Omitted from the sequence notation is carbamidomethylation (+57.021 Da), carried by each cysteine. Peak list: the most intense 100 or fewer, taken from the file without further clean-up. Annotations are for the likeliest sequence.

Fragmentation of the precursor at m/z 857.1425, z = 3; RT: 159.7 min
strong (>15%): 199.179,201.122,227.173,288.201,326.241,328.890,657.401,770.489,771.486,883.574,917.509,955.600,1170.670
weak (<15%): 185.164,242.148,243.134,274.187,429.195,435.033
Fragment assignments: 770.49 = y6 | 227.17 = b2 | 657.40 = y5 | 1170.67 = y10 | 288.20 = y2 | 771.49 = y6 M+1 | 883.57 = y7 | 199.18 = a2 | 326.24 = b3 | 201.12 = int(SI) | 429.20 = int(LDEA) | 242.15 = int(LQ)
Putative peptide: ILVLDEATASIDSATDAILQQIIR [fairly confident, 90%]
Elemental formula: C112H193N29O39
Precursor mass error: +1.8 ppm
Explained intensity: 79%
Bond coverage: 7 of 23
Observed mass: 2568.406 Da

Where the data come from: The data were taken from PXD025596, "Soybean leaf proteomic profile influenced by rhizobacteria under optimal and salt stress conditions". Species sampled: Glycine max. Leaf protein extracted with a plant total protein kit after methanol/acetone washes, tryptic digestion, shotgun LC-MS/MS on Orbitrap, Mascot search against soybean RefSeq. Sample details: material: leaf; setting: growth chamber, vermiculite; time: 28 days after planting. The sample was digested using trypsin. For these measurements the instrument was Q Exactive HF.